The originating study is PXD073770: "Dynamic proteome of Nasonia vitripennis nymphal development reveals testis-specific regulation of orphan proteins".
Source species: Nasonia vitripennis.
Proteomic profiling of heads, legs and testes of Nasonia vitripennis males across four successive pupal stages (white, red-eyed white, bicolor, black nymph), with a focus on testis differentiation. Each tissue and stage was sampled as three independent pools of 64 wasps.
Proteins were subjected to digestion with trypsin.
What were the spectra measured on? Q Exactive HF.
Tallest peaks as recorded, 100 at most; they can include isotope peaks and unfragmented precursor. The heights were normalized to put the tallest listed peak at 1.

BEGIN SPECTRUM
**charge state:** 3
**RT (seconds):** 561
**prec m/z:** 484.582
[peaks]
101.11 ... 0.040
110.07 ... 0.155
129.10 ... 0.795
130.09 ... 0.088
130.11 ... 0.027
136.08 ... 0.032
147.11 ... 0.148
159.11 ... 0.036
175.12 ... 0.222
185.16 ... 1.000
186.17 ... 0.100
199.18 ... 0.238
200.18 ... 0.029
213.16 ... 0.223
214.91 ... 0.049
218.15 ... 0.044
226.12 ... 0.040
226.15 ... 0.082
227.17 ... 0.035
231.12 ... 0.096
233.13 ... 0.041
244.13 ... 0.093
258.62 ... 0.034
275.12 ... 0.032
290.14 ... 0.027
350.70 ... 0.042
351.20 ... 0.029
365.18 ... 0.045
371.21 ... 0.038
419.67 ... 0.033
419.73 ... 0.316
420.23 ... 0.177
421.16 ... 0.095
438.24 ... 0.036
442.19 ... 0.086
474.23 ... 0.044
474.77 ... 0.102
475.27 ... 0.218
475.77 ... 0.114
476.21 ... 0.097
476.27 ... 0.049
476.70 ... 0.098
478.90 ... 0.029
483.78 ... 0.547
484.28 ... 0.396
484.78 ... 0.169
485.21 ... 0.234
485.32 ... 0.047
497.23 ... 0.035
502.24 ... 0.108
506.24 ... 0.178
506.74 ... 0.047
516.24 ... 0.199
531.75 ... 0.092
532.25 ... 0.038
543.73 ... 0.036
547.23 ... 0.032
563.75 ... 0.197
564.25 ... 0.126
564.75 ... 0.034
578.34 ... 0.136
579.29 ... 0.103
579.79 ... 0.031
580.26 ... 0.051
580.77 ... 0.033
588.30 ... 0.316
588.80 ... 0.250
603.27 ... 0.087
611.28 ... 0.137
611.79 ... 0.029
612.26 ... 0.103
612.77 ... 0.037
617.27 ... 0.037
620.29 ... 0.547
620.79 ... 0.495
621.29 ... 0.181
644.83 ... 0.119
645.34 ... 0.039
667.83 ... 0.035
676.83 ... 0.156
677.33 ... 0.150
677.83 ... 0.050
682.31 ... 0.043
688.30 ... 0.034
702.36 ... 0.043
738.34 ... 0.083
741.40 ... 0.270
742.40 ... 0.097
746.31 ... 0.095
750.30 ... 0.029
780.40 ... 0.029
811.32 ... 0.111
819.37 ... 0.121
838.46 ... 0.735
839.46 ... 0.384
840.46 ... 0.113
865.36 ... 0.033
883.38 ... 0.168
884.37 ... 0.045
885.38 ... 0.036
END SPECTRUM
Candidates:
1. VIIDKHEDHM(ox)AK, 99%
Mods: oxidation on M10; Calculated monoisotopic mass: 1450.7238 Da; Bonds covered: 11 of 11; Organism: Nasonia vitripennis; Order not fixed by the main ion series: none
Labelled peaks: 101.11 [immonium K] | 110.07 [immonium H] | 129.10 [y1-H2O] | 130.09 [y1-NH3] | 130.11 [y1-H2O isotope] | 147.11 [y1] | 185.16 [a2] | 186.17 [a2 isotope] | 213.16 [b2] | 218.15 [y2] | 365.18 [y3] | 438.24 [y4-CH4SO] | 442.19 [y7++] | 474.23 [y8-CH4SO++] | 478.90 [parent-NH3+++] | 497.23 [y8-H2O++] | 502.24 [y4] | 506.24 [y8++] | 506.74 [y8++ isotope] | 531.75 [y9-CH4SO++] | 532.25 [y9-CH4SO++ isotope] | 563.75 [y9++] | 564.25 [y9++ isotope] | 564.75 [y9++ 2nd isotope] | 588.30 [y10-CH4SO++] | 588.80 [y10-CH4SO++ isotope] | 611.28 [y10-H2O++] | 611.79 [y10-H2O++ isotope] | 617.27 [y5] | 620.29 [y10++] | 620.79 [y10++ isotope] | 621.29 [y10++ 2nd isotope] | 644.83 [y11-CH4SO++] | 645.34 [y11-CH4SO++ isotope] | 667.83 [y11-H2O++] | 676.83 [y11++] | 677.33 [y11++ isotope] | 677.83 [y11++ 2nd isotope] | 682.31 [y6-CH4SO] | 746.31 [y6] | 819.37 [y7-CH4SO] | 865.36 [y7-H2O] | 883.38 [y7]